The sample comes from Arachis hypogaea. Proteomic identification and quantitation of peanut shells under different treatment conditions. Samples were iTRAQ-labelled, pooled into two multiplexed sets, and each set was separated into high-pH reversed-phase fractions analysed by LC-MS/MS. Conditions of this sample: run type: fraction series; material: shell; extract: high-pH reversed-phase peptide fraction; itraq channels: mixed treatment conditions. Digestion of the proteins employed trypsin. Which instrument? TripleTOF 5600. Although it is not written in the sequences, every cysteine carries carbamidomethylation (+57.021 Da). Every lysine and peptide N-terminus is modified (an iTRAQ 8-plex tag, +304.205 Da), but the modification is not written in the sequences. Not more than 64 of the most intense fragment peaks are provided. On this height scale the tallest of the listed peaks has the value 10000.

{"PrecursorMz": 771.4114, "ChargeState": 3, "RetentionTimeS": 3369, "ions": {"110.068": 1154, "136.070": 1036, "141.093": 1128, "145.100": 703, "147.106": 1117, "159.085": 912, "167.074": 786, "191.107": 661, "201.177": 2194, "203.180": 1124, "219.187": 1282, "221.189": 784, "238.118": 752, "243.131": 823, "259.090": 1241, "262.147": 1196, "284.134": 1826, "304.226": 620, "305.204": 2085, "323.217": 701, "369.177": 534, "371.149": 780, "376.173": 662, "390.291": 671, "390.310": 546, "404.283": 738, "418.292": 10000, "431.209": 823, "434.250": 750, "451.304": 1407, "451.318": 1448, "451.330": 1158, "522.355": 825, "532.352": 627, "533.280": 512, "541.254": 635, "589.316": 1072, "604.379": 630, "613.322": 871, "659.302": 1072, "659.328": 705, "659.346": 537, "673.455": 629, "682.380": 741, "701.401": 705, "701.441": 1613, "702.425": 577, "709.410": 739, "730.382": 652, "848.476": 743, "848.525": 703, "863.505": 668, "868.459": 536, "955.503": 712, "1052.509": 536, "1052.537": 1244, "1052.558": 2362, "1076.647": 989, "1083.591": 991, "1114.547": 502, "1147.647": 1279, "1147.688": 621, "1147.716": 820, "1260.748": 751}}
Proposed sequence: LPWFLDALPSADCAK - secure, 99%
Molecular formula: C93[13C]14H166N24[15N]2O28S
Monoisotopic mass: 2311.2496 Da
Precursor mass error: -16.1 ppm
Backbone bonds with an ion: 8 of 14
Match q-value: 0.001
Order not fixed by the main ion series: P2-W3, F4-A7, P9-S10, A11-D12
Fragment matches: 451.318: y1, 522.355: y2, 682.380: y3, 868.459: y5, 1052.537: y7, 418.292: b1, 701.441: b3, 1147.647: b7, 1260.748: b8, 431.209: internal PWF